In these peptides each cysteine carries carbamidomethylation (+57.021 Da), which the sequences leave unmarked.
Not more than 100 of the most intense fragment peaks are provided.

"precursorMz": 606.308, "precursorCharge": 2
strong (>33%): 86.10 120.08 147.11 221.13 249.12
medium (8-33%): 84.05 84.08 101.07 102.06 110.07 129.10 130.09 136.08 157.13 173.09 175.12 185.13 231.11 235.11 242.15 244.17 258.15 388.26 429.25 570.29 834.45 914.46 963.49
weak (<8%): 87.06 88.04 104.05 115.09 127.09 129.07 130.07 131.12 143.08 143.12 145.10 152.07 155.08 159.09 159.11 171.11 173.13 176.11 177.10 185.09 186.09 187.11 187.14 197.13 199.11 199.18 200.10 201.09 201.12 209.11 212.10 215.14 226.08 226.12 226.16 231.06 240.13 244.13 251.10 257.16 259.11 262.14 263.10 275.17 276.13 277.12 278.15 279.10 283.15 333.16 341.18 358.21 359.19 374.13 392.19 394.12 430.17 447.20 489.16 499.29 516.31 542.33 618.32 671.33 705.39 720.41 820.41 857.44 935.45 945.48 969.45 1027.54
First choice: TFENGFQIQK [99%]
Modified residues: none; Formula: C55H82N14O17; Backbone bonds with an ion: 7 of 9; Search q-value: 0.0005; Source protein: Retrotransposon-like protein 1 (retr-1, P34431); Location: 46-55; Species: Caenorhabditis elegans; Order taken from the database: T1-F2, G5-F6
Marked peaks: y1+ (147.11) | y2+ (275.17) | y3+ (388.26) | y4+ (516.31) | y6+ (720.41) | y7+ (834.45) | y8+ (963.49) | b2+ (249.12) | y1-H2O+ (129.10) | y1-NH3+ (130.09) | y2-H2O+ (257.16) | y2-NH3+ (258.15) | y4-NH3+ (499.29) | y8-H2O+ (945.48) | b2-H2O+ (231.11) | a2+ (221.13) | int. QI (242.15) | int. FE-H2O (259.11) | int. FQ (276.13) | int. FE (277.12) | int. GFQ (333.16) | int. NGFQ (447.20) | imm. E-H2O (84.05) | imm. K-NH3 (84.08) | imm. L/I (86.10) | imm. N (87.06) | imm. Q (101.07) | imm. E (102.06) | imm. F (120.08)

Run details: The study's record names Caenorhabditis elegans and Homo sapiens. Cleaved with trypsin. Fragmentation was carried out by HCD, with Q Exactive HF as the instrument.